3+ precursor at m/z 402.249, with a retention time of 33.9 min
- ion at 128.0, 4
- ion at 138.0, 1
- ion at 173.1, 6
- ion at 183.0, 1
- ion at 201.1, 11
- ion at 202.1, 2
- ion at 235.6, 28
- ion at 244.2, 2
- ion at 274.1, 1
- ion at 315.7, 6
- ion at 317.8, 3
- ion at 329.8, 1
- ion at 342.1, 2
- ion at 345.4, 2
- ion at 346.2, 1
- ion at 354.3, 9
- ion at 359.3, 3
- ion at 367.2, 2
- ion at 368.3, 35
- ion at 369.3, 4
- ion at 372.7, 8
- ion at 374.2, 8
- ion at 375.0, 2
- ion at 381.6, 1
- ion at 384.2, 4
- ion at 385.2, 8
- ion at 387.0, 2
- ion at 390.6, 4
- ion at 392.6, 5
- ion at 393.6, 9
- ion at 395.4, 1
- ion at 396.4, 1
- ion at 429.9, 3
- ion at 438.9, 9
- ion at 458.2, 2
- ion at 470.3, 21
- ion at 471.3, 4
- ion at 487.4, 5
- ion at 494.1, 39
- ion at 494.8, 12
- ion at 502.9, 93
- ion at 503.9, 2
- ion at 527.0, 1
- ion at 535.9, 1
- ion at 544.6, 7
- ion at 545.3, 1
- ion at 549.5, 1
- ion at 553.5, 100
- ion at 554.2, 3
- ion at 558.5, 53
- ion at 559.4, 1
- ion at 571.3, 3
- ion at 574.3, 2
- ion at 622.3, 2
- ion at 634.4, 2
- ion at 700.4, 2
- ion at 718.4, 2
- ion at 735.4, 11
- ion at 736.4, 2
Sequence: VTQELFIVKK
Est. probability: 99%
Elemental formula: C57H97N13O15
Monoisotopic mass: 1203.7227 Da
Cleavages seen: 6 of 9
Order taken from the database: E4-L5, V8-K10
Annotated peaks:
- ion at 128.0, 4 <unassigned>
- ion at 138.0, 1 <unassigned>
- ion at 173.1, 6 <a2>
- ion at 183.0, 1 <unassigned>
- ion at 201.1, 11 <b2>
- ion at 202.1, 2 <unassigned>
- ion at 235.6, 28 <unassigned>
- ion at 244.2, 2 <unassigned>
- ion at 274.1, 1 <unassigned>
- ion at 315.7, 6 <unassigned>
- ion at 317.8, 3 <y5^2+>
- ion at 329.8, 1 <unassigned>
- ion at 342.1, 2 <unassigned>
- ion at 345.4, 2 <unassigned>
- ion at 346.2, 1 <unassigned>
- ion at 354.3, 9 <unassigned>
- ion at 359.3, 3 <unassigned>
- ion at 367.2, 2 <unassigned>
- ion at 368.3, 35 <unassigned>
- ion at 369.3, 4 <unassigned>
- ion at 372.7, 8 <unassigned>
- ion at 374.2, 8 <y3>
- ion at 375.0, 2 <y3 iso1>
- ion at 381.6, 1 <unassigned>
- ion at 384.2, 4 <unassigned>
- ion at 385.2, 8 <unassigned>
- ion at 387.0, 2 <unassigned>
- ion at 390.6, 4 <unassigned>
- ion at 392.6, 5 <unassigned>
- ion at 393.6, 9 <unassigned>
- ion at 395.4, 1 <unassigned>
- ion at 396.4, 1 <unassigned>
- ion at 429.9, 3 <unassigned>
- ion at 438.9, 9 <y7^2+>
- ion at 458.2, 2 <unassigned>
- ion at 470.3, 21 <y4-NH3>
- ion at 471.3, 4 <y4-NH3 iso1>
- ion at 487.4, 5 <y4>
- ion at 494.1, 39 <unassigned>
- ion at 494.8, 12 <unassigned>
- ion at 502.9, 93 <y8^2+>
- ion at 503.9, 2 <unassigned>
- ion at 527.0, 1 <unassigned>
- ion at 535.9, 1 <unassigned>
- ion at 544.6, 7 <unassigned>
- ion at 545.3, 1 <unassigned>
- ion at 549.5, 1 <unassigned>
- ion at 553.5, 100 <y9^2+>
- ion at 554.2, 3 <unassigned>
- ion at 558.5, 53 <unassigned>
- ion at 559.4, 1 <unassigned>
- ion at 571.3, 3 <b5>
- ion at 574.3, 2 <unassigned>
- ion at 622.3, 2 <unassigned>
- ion at 634.4, 2 <y5>
- ion at 700.4, 2 <b6-H2O>
- ion at 718.4, 2 <unassigned>
- ion at 735.4, 11 <unassigned>
- ion at 736.4, 2 <unassigned>

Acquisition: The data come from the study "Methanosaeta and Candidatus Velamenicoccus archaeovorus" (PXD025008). Recorded for this sample: run type: fraction series; organism: Methanosaeta and Candidatus Velamenicoccus archaeovorus (enrichment culture); material: cells; medium: methanogenic medium with limonene as carbon source; extract: 10 000 S pellet (10kS cells); fraction: gel slice 01. The proteins underwent trypsin digestion. Instrument and fragmentation method: LTQ Orbitrap Velos, CID. Expect fragment mass errors of up to 0.5 m/z.